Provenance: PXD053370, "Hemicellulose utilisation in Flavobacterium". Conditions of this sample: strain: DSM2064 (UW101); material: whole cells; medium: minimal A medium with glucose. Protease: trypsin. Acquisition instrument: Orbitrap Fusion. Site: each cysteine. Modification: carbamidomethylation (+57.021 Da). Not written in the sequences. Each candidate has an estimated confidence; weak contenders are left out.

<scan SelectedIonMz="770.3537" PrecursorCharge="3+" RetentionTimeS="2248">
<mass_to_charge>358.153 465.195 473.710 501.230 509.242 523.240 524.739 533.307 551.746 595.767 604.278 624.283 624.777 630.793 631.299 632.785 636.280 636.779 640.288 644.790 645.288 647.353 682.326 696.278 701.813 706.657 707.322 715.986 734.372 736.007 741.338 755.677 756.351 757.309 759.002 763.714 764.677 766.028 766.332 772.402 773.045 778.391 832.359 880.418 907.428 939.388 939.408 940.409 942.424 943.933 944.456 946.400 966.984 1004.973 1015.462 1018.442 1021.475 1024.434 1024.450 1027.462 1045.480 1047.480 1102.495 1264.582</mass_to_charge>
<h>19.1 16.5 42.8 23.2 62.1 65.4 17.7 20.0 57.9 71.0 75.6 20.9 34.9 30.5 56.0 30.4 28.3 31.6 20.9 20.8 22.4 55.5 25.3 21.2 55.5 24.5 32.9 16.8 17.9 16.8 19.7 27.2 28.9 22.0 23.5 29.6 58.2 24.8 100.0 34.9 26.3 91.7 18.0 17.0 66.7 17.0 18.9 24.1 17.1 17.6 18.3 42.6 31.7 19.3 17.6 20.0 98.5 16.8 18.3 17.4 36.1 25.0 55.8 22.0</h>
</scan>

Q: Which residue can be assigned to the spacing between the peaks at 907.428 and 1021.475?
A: The step is 114.047; asparagine (N) has residue mass 114.043 and matches it.

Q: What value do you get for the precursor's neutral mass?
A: 2308.039 Da, found by subtracting 1.00728 from the m/z and multiplying the difference by 3.

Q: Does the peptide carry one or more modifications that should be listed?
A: Yes, the following: oxidation on M5.

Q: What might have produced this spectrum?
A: YIDHM[+15.9949]VGNVGWNEMNTWVK
Conf.: 0.99

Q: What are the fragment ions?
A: int(GWN) = 358.153; b8-NH3^2 = 465.195; b8^2 = 473.710; b9^2 = 523.240; y4 = 533.307; b10^2 = 551.746; y9-NH3^2 = 595.767; y9^2 = 604.278; y10-NH3^2 = 624.283; y10^2 = 632.785; b11-NH3^2 = 636.280; b11-NH3^2 M+1 = 636.779; b11^2 = 644.790; b11^2 M+1 = 645.288; y5 = 647.353; y11^2 = 682.326; b12^2 = 701.813; p-NH3^3 = 764.677; b13^2 = 766.332; y6 = 778.391; b7 = 832.359; y7 = 907.428; b16^2 = 939.408; b8 = 946.400; y8 = 1021.475; b9-H2O = 1027.462; b9 = 1045.480; b10 = 1102.495; y10 = 1264.582

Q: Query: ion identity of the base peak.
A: The ion b13^2 accounts for m/z 766.332: the first 13 residues (YIDHMVGNVGWNE), charge 2+.

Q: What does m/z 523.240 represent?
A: The peak at m/z 523.240 is assigned to b9^2, which represents the first 9 residues (YIDHMVGNV), charge 2+.